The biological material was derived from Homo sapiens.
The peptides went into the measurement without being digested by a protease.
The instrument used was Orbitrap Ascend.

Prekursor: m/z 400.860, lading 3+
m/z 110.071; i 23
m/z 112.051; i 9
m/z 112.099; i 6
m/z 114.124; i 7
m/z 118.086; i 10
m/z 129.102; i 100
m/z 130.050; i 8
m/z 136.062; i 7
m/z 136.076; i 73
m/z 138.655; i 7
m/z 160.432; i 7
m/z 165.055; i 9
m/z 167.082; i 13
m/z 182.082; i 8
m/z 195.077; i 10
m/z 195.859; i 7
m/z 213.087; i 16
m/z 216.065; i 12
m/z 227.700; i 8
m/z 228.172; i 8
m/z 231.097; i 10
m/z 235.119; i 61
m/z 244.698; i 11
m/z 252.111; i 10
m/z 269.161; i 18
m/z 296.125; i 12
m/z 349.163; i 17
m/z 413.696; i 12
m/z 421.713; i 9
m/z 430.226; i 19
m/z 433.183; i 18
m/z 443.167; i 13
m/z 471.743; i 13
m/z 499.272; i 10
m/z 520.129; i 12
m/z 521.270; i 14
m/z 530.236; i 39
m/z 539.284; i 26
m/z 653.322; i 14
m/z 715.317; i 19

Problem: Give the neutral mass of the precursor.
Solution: 1199.558 Da, which is the difference m/z − 1.00728 multiplied by 3.

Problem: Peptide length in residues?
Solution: It contains 10 residues.

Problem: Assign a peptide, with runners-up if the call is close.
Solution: EEVKANPHNY 0.99

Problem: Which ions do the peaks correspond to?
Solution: 110.07: imm H, 136.08: imm Y, 182.08: y1, 228.17: internal VK, 231.10: a2, 235.12: b4-NH3++, 252.11: internal HN, 296.13: y2, 349.16: internal NPH, 413.70: y7-NH3++, 433.18: y3, 471.74: y8++, 530.24: y4, 539.28: b5-H2O, 653.32: b6-H2O, 715.32: y6

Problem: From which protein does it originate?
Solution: Crooked neck-like protein 1 (CRNKL1, Q9BZJ0), residues 482 to 491.